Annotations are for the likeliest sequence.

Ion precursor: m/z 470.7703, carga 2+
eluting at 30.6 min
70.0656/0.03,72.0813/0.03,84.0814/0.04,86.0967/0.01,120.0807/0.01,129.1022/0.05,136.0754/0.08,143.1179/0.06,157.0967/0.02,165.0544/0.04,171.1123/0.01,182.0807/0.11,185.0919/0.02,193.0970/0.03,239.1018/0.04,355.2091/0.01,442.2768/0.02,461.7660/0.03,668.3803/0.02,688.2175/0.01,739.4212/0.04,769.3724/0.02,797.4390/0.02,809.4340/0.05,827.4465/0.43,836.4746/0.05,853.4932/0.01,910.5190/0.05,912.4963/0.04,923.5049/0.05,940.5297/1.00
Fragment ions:
- 442.28: y4
- 853.49: y8
- 185.09: b2
- 809.43: b8
- 668.38: y6-NH3
- 739.42: y7-NH3
- 836.47: y8-NH3
- 157.10: a2
- 461.77: precursor-H2O++
- 940.53: precursor
- 70.07: immonium P
- 86.10: immonium L/I
Top candidate: SPASRGPRL
Reliability: highly likely, 90%
Other possibilities: none
Modified residues: none
Calculated monoisotopic mass: 939.5250 Da
Explained intensity: 54%
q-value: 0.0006
From protein: Protein GPR107 (GPR107, Q5VW38)
Residues: 9-17
Order taken from the database: A3-R5, G6-R8

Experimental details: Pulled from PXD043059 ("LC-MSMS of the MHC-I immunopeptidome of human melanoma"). Source species: Homo sapiens. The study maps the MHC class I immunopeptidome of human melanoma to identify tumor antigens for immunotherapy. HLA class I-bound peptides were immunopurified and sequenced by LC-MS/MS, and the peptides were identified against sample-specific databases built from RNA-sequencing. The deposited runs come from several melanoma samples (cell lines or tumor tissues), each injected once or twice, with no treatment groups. No enzymatic digestion preceded the measurement of these peptides. The instrument used was orbitrap.